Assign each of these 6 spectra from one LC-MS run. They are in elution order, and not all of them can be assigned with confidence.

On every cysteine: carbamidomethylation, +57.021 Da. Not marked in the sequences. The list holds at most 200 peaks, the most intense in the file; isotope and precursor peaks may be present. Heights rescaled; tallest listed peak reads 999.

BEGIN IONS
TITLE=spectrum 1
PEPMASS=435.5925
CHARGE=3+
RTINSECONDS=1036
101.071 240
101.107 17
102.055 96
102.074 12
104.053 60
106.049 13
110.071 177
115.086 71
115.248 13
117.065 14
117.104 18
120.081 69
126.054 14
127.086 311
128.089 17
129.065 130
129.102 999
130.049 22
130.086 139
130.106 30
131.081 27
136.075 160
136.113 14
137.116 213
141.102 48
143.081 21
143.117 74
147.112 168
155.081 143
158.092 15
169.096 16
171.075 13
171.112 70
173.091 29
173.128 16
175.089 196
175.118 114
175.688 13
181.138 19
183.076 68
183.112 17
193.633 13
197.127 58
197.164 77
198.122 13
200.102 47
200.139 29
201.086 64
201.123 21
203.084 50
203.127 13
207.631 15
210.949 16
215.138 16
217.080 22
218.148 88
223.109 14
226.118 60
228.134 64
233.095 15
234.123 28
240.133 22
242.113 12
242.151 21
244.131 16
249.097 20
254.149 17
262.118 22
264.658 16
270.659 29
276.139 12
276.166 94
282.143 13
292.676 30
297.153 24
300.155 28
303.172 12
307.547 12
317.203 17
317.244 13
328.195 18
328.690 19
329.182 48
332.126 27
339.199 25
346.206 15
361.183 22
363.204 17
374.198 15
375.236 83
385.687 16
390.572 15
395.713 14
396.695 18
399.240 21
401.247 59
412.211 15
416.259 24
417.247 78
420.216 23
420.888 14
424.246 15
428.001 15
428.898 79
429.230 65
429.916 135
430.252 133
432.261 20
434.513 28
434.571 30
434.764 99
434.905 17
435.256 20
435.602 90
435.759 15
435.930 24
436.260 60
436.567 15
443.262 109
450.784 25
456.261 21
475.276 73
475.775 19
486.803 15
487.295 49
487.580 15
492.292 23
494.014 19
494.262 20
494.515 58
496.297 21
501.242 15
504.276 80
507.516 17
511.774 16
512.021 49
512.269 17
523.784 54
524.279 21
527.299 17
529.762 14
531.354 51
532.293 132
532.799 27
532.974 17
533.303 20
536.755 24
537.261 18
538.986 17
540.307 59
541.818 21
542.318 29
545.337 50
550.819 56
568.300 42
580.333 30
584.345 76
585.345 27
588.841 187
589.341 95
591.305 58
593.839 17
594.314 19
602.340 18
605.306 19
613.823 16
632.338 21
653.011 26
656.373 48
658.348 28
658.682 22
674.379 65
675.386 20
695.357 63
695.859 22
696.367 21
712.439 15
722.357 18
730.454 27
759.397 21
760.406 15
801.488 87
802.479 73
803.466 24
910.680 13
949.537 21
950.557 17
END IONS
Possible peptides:
1. KLNFKEKAQAK | 0.99
Backbone bonds with an ion: 10 of 10 | Protein: Microtubule-associated protein 4 (MAP4, P27816)
Peak identities: 129.102 y1-H2O, 101.071 immonium Q, 588.841 y10²⁺, 147.112 y1, 130.086 y1-NH3, 429.916 precursor-NH3³⁺, 430.252 precursor-NH3³⁺ iso1, 532.293 y9²⁺, 102.055 immonium E, 589.341 y10²⁺ iso1, 218.148 y2, 417.247 y4, 475.276 y8²⁺, 802.479 y7, 120.081 immonium F, 674.379 y6, 523.784 y9-NH3²⁺, 545.337 y5, 656.373 y6-H2O, 329.182 y3-NH3, 130.106 y1-H2O iso1, 580.333 y10-NH3²⁺, 200.139 y2-H2O, 532.799 y9²⁺ iso1, 339.199 b3-NH3, 949.537 y8, 201.123 y2-NH3, 533.303 FKEK internal, 675.386 y6 iso1, 475.775 y8²⁺ iso1, 328.690 y6-H2O²⁺, 328.195 y3-H2O, 101.107 a1, 264.658 y5-NH3²⁺, 346.206 y3, 102.074 immonium Q iso1
Probably co-isolated: AMEAVAAQGKAKK (3+, m/z 434.91): 203.084 b2, 332.126 b3, 531.354 y5, 730.454 y7, 801.488 y8

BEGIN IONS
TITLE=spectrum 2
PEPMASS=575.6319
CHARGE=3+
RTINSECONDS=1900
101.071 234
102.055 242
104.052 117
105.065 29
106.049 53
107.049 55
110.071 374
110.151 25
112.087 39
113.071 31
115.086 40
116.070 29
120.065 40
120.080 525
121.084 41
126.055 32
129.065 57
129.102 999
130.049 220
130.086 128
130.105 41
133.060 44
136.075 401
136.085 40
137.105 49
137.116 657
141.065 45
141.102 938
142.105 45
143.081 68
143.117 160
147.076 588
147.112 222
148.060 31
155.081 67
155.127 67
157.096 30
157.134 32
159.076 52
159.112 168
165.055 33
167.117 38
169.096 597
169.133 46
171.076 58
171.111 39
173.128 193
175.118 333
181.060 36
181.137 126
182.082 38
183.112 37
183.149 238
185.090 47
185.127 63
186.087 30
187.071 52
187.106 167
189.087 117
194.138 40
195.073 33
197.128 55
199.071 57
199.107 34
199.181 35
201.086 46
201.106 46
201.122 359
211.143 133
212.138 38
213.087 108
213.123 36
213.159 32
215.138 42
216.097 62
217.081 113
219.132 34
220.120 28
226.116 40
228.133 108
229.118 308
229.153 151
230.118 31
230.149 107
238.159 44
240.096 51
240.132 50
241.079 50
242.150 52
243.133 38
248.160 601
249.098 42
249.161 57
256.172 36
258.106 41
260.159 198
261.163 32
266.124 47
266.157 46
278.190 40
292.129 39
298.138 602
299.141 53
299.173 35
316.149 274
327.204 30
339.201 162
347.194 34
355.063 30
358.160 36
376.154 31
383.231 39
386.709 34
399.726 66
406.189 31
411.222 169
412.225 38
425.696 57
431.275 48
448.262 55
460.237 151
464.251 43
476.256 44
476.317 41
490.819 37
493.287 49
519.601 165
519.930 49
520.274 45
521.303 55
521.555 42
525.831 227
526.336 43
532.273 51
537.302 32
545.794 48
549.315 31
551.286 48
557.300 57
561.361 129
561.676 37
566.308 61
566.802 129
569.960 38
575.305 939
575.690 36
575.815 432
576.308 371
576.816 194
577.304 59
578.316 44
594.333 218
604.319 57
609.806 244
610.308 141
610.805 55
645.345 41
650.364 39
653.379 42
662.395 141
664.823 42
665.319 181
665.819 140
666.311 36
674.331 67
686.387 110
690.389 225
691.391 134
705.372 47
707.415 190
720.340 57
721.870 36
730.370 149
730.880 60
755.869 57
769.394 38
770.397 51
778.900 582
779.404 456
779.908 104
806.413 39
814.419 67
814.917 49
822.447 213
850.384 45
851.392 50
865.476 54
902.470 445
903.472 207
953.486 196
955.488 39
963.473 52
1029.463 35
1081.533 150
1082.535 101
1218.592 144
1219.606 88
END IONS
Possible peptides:
1. PAPLQHQMDIYQKR | 0.99
Backbone bonds with an ion: 11 of 13 | Protein: Transketolase (TKT, P29401)
Peak identities: 141.102 a2, 169.096 b2, 778.900 y12²⁺, 779.404 y12²⁺ iso1, 136.075 immonium Y, 110.071 immonium H, 175.118 y1, 609.806 y9²⁺, 101.071 immonium Q, 690.389 y5-NH3, 594.333 y4, 822.447 y6, 953.486 y7, 707.415 y5, 665.319 y10-NH3²⁺, 519.601 y12³⁺, 339.201 PLQ internal, 1081.533 y8, 730.370 y11²⁺, 1218.592 y9, 610.308 y9²⁺ iso1, 665.819 y10-NH3²⁺ iso1, 691.391 y5-NH3 iso1, 104.052 immonium M, 779.908 y12²⁺ iso2, 1082.535 y8 iso1, 814.419 y13²⁺, 577.304 y4-NH3, 604.319 PLQHQ internal, 610.805 y9²⁺ iso2, 770.397 y12-NH3²⁺, 532.273 y8-H2O²⁺, 814.917 y13²⁺ iso1, 519.930 y12³⁺ iso1, 431.275 y3, 142.105 a2 iso1, 476.256 PLQH internal, 664.823 y10-H2O²⁺, 112.087 immonium R-NH3, 569.960 precursor-NH3³⁺, 721.870 y11-NH3²⁺, 386.709 b7²⁺

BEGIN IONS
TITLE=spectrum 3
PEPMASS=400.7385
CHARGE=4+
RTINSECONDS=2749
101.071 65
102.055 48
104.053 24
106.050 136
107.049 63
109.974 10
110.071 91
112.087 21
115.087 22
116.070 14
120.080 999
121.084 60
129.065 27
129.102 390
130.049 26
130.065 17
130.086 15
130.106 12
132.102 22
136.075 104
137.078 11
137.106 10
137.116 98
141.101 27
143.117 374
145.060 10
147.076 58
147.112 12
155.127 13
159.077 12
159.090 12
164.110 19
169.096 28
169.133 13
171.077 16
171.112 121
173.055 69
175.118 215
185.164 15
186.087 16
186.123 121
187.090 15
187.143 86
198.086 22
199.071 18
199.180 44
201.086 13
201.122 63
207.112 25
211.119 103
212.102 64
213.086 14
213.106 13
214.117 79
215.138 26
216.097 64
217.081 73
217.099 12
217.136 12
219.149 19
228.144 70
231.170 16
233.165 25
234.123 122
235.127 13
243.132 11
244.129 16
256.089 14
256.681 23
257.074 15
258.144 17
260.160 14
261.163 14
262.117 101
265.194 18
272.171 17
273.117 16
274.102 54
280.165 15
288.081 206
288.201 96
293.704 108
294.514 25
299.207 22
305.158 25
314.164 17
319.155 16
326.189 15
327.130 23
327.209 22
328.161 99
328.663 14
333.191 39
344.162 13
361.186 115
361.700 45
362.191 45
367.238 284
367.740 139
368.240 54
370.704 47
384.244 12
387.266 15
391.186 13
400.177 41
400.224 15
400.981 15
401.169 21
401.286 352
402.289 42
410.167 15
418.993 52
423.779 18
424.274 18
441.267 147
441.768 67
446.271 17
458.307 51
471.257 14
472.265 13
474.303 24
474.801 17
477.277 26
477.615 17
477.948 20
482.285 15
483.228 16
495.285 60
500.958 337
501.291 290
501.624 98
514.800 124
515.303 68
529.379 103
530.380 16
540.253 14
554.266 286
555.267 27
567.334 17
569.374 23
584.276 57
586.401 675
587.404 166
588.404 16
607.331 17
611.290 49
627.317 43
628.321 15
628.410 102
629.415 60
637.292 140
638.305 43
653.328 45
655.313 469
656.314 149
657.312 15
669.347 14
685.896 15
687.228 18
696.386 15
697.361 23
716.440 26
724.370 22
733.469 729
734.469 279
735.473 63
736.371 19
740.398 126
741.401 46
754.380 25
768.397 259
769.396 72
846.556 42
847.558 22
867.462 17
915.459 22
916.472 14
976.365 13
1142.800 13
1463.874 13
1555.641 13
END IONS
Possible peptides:
1. VARPGGDTIFGKIIR | 0.99
Backbone bonds with an ion: 10 of 14 | Protein: Adenosine 5'-monophosphoramidase HINT1 (HINT1, P49773)
Peak identities: 120.080 immonium F, 733.469 y6, 586.401 y5, 143.117 a2, 500.958 y14³⁺, 501.291 y14³⁺ iso1, 367.238 y6²⁺, 734.469 y6 iso1, 175.118 y1, 587.404 y5 iso1, 367.740 y6²⁺ iso1, 186.123 GK internal, 171.112 b2, 293.704 y5²⁺, 529.379 y4, 501.624 y14³⁺ iso2, 288.201 y2, 187.143 TI-CO internal, 217.081 DT internal, 228.144 AR internal, 173.055 GD internal, 212.102 PGG internal, 735.473 y6 iso2, 121.084 immonium F iso1, 368.240 y6²⁺ iso2, 274.102 GDT internal, 653.328 b7, 846.556 y7, 333.191 FGK internal, 716.440 y6-NH3, 477.277 y13³⁺, 215.138 TI internal, 754.380 b8, 474.303 y8²⁺, 327.130 PGGD internal, 256.681 y4-NH3²⁺, 569.374 y5-NH3, 299.207 GKI internal, 847.558 y7 iso1, 327.209 b3, 112.087 immonium R-NH3, 477.948 y13³⁺ iso2, 736.371 b8-H2O, 164.110 b3²⁺, 265.194 y4²⁺, 423.779 y7²⁺, 199.071 DT-H2O internal, 446.271 IFGK internal, 477.615 y13³⁺ iso1, 474.801 y8²⁺ iso1, 867.462 b9, 530.380 y4 iso1, 588.404 y5 iso2, 213.106 PGG internal iso1, 145.060 GD-CO internal

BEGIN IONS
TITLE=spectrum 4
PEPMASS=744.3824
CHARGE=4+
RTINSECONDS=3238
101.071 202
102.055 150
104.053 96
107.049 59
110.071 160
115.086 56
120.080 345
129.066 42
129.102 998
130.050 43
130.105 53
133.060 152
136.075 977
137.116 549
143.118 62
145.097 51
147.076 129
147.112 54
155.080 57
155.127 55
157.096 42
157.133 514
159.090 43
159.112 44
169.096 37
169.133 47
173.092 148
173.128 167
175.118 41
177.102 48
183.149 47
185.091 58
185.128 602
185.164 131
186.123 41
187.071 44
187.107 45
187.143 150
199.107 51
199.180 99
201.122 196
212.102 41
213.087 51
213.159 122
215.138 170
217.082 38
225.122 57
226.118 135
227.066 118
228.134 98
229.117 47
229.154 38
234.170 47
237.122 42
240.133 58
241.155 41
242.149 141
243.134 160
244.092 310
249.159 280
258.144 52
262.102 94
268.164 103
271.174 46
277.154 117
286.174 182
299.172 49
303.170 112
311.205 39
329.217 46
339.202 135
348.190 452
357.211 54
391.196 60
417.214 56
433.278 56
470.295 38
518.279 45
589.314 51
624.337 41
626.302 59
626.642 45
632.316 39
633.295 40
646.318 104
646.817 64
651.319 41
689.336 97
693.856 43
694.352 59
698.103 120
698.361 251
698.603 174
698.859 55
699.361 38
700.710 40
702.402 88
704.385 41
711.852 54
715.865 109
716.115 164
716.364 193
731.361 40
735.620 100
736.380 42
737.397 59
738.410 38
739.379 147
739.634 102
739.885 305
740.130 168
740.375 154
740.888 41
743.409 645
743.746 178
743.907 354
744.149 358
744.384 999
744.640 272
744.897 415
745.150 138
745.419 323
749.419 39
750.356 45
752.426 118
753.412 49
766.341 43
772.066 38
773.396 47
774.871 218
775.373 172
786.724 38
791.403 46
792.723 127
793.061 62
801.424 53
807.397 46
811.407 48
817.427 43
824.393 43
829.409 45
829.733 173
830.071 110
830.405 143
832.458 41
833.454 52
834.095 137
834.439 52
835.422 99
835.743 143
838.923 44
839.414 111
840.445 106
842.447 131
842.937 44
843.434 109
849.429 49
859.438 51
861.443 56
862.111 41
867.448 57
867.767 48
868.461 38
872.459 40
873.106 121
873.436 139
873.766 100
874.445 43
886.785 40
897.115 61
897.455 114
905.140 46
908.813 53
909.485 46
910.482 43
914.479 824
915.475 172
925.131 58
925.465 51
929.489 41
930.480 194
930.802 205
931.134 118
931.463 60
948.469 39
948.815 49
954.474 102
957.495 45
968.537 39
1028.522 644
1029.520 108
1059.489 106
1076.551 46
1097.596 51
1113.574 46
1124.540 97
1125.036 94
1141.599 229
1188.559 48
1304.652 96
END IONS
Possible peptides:
1. LATALQKLEEAEKAADESERGMKVIEN selected as M+1 | 0.70
2. LATALQ(deam)KLEEAEKAADESERGMKVIEN | 0.20
Deamidation and a 13C precursor both add about 1 Da.
Peak identities (best match): 185.128 b2, 157.133 a2, 244.092 y2-H2O, 739.885 precursor-NH3⁴⁺, 774.871 y14²⁺, 101.071 immonium Q, 930.480 y25³⁺, 716.364 y6-NH3, 286.174 b3, 775.373 y14²⁺ iso1, 740.130 precursor-NH3⁴⁺ iso1, 716.115 y26⁴⁺ iso1, 740.375 precursor-NH3⁴⁺ iso2, 133.060 y1, 102.055 immonium E, 873.436 y23³⁺ iso1, 834.095 b23³⁺, 339.202 b4-H2O, 792.723 y21³⁺, 873.106 y23³⁺, 698.103 y25⁴⁺, 897.455 b17-H2O²⁺, 715.865 y26⁴⁺, 1059.489 y19-NH3²⁺, 646.318 y11²⁺, 268.164 b3-H2O, 739.634 precursor-H2O⁴⁺, 873.766 y23³⁺ iso2, 835.422 y22³⁺, 1124.540 y20²⁺, 104.053 immonium M, 1125.036 y20²⁺ iso1, 262.102 y2, 646.817 y11²⁺ iso1, 793.061 y21³⁺ iso1, 626.302 y17³⁺, 357.211 b4, 1097.596 b10, 773.396 y7-NH3, 271.174 KAA internal, 791.403 b22³⁺, 329.217 a4, 626.642 y17³⁺ iso1, 838.923 y15²⁺, 766.341 y14-NH3²⁺, 929.489 y8-NH3, 704.385 b13-H2O²⁺, 470.295 b5

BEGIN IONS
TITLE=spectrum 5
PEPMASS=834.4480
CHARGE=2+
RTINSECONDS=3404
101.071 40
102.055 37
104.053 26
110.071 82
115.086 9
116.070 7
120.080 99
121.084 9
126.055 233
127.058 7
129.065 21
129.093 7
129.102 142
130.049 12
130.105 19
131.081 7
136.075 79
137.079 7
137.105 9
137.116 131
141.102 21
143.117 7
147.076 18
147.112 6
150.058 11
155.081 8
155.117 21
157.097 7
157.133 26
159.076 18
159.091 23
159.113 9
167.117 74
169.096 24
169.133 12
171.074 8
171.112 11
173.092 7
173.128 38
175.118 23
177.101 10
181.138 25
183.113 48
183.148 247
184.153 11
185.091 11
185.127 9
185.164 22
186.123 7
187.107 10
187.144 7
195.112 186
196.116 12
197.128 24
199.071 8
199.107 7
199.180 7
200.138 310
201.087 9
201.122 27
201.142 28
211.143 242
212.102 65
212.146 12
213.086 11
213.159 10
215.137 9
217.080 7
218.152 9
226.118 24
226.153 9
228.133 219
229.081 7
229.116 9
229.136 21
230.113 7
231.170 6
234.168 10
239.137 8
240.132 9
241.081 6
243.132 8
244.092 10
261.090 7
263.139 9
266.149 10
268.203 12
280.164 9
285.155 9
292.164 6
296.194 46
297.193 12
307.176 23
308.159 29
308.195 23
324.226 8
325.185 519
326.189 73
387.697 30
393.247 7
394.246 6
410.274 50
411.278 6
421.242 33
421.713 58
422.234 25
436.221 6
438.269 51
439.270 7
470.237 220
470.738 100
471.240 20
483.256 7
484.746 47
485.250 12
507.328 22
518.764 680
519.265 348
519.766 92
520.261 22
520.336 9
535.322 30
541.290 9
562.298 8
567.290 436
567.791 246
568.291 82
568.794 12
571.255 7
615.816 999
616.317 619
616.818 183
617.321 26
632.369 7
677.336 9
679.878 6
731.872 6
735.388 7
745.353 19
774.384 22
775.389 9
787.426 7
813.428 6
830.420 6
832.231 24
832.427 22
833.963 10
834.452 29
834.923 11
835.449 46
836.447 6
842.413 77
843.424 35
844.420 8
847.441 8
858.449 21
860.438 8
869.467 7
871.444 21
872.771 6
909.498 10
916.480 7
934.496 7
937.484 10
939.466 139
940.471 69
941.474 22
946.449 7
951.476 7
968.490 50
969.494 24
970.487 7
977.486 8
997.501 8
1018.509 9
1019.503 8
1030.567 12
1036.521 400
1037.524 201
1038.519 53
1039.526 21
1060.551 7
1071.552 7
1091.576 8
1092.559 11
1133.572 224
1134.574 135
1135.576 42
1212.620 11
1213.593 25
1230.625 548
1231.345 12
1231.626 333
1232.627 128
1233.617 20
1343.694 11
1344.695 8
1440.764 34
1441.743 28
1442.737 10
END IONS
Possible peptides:
1. NLPLPPPPPPRGGDLM | 0.99
Backbone bonds with an ion: 9 of 15 | Protein: Heterogeneous nuclear ribonucleoprotein K (HNRNPK, P61978)
Peak identities: 615.816 y12²⁺, 518.764 y10²⁺, 616.317 y12²⁺ iso1, 1230.625 y12, 325.185 b3, 567.290 y11²⁺, 1036.521 y10, 519.265 y10²⁺ iso1, 1231.626 y12 iso1, 200.138 a2, 183.148 LP-CO internal, 567.791 y11²⁺ iso1, 211.143 LP internal, 1133.572 y11, 470.237 y9²⁺, 228.133 b2, 1037.524 y10 iso1, 195.112 PP internal, 616.818 y12²⁺ iso2, 939.466 y9, 1134.574 y11 iso1, 1232.627 y12 iso2, 470.738 y9²⁺ iso1, 519.766 y10²⁺ iso2, 568.291 y11²⁺ iso2, 842.413 y8, 167.117 PP-CO internal, 326.189 b3 iso1, 940.471 y9 iso1, 421.713 y8²⁺, 1038.519 y10 iso2, 438.269 b4, 410.274 a4, 1135.576 y11 iso2, 1440.764 y14, 421.242 b4-NH3, 535.322 b5, 834.452 precursor²⁺, 308.159 b3-NH3, 201.142 a2 iso1, 201.122 DL-CO internal, 104.053 immonium M, 617.321 y12²⁺ iso3, 1213.593 y12-NH3, 308.195 PLP internal, 307.176 b3-H2O, 507.328 a5, 941.474 y9 iso2, 229.136 b2 iso1, 1039.526 y10 iso3, 471.240 y9²⁺ iso2, 568.794 y11²⁺ iso3, 297.193 a3, 212.146 LP internal iso1, 196.116 PP internal iso1, 184.153 LP-CO internal iso1, 150.058 y1, 1212.620 y12-H2O, 1018.509 y10-H2O, 263.139 y2, 229.116 DL internal, 324.226 LPL internal, 439.270 b4 iso1, 632.369 b6, 411.278 a4 iso1, 292.164 PPP internal

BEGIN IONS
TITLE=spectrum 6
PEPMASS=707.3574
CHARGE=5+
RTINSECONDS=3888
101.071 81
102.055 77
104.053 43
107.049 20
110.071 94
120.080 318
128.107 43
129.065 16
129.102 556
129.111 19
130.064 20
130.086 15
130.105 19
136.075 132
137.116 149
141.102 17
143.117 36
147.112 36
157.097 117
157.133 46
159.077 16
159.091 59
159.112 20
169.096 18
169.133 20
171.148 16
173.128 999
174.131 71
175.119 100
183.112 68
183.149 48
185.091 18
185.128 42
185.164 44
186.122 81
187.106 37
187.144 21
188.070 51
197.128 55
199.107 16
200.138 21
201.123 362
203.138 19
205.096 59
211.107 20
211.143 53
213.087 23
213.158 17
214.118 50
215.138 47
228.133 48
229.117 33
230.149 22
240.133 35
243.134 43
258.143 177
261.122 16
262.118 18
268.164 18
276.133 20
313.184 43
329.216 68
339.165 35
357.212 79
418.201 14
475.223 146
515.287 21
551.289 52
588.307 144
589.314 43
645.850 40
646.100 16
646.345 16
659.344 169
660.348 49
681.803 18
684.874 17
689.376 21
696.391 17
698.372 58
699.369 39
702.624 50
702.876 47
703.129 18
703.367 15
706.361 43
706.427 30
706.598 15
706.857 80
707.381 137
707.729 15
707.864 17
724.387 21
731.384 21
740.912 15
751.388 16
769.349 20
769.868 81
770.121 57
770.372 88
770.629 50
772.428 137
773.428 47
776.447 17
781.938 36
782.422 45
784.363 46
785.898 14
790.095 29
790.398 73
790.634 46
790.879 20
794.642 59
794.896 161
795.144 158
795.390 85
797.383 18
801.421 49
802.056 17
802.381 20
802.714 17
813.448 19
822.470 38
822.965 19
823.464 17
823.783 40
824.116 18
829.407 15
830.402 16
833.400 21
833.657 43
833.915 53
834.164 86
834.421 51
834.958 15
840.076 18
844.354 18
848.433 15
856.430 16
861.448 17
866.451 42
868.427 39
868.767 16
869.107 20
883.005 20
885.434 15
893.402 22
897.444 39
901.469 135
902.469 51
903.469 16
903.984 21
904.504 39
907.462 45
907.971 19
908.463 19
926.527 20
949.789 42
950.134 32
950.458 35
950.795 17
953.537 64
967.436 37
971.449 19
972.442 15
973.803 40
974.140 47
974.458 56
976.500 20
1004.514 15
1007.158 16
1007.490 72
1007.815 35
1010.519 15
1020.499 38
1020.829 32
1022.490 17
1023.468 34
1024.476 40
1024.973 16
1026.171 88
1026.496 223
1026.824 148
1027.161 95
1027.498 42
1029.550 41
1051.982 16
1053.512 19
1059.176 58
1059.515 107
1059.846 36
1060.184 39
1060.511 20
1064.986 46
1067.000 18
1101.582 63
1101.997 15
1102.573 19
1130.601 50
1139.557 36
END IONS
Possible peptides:
1. SIGVVGTAEDNRSHSAHFFEFLTKELALGQDR selected as M+1 | 0.90
Backbone bonds with an ion: 17 of 31
Peak identities: 173.128 a2, 129.102 GV-CO internal, 201.123 b2, 120.080 immonium F, 258.143 b3, 659.344 y6, 475.223 y4, 588.307 y5, 772.428 y7, 901.469 y8, 157.097 GV internal, 1059.515 y28³⁺ iso1, 175.119 y1, 110.071 immonium H, 1026.171 y27³⁺, 101.071 immonium Q, 357.212 b4, 102.055 immonium E, 1007.490 y26³⁺ iso1, 174.131 a2 iso1, 183.112 b2-H2O, 329.216 a4, 1059.176 y28³⁺, 197.128 LT-H2O internal, 902.469 y8 iso1, 1130.601 y10, 660.348 y6 iso1, 215.138 LT internal, 773.428 y7 iso1, 157.133 LA-CO internal, 907.462 y15²⁺, 589.314 y5 iso1, 243.134 EL internal, 313.184 GVVG internal, 185.128 LA internal, 949.789 y24³⁺, 1029.550 y9, 1060.184 y28³⁺ iso3, 868.427 y22³⁺, 1059.846 y28³⁺ iso2, 240.133 b3-H2O, 230.149 a3, 187.144 LT-CO internal, 515.287 y9²⁺, 869.107 y22³⁺ iso2, 129.111 immonium R, 907.971 y15²⁺ iso1, 159.077 GT internal, 1007.158 y26³⁺, 751.388 y13-H2O²⁺, 868.767 y22³⁺ iso1, 903.469 y8 iso2, 418.201 y3

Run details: Organism: Homo sapiens. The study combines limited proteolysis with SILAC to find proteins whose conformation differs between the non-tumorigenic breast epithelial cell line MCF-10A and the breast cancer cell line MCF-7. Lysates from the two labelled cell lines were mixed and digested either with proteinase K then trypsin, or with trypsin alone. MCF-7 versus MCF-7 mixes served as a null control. Conditions of this sample: material: cell lysate; method: SILAC, Q Exactive; silac pair: MCF-10A vs MCF-7. Fragmentation type: HCD.